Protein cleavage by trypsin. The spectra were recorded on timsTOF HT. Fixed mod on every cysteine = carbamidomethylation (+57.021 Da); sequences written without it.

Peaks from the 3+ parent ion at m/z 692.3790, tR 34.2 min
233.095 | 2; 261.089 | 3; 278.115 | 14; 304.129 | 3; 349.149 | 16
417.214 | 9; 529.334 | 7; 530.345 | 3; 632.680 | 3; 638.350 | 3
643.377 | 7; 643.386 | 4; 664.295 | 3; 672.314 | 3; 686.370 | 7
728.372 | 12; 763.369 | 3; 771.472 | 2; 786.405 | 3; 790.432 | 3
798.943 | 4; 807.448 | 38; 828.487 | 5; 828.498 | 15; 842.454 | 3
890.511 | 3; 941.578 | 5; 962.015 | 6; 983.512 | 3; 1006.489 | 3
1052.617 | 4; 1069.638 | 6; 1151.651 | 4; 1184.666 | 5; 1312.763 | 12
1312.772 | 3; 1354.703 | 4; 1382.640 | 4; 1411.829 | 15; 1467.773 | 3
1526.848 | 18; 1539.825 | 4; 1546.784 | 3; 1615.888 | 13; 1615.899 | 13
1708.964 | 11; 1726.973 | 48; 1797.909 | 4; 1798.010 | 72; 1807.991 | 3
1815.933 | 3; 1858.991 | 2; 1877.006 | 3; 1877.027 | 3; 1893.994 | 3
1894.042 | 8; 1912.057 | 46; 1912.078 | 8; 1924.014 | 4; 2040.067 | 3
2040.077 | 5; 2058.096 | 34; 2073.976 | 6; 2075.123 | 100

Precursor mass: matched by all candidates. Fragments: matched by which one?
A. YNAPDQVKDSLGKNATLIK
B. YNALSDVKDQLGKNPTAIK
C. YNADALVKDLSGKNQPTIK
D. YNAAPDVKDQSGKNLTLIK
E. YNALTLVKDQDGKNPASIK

It is B, YNALSDVKDQLGKNPTAIK.

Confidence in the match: firm, 99%
Interpreted peaks: 2075.123 (p) | 1798.010 (y17) | 1726.973 (y16) | 1912.057 (y18) | 807.448 (y15²⁺) | 1526.848 (y14) | 349.149 (b3) | 828.498 (y8) | 1411.829 (y13) | 278.115 (b2) | 1312.763 (y12) | 1708.964 (y16-H2O) | 1894.042 (y18-H2O) | 529.334 (y5) | 686.370 (p-H2O³⁺) | 643.377 (y6) | 1069.638 (y10) | 1184.666 (y11) | 941.578 (y9) | 1797.909 (b17-H2O) | 798.943 (y15-NH3²⁺) | 1052.617 (y10-NH3) | 1815.933 (b17) | 261.089 (b2-NH3) | 890.511 (y17-H2O²⁺) | 1546.784 (b14) | 763.369 (b7) | 664.295 (b6) | 1006.489 (b9) | 771.472 (y7)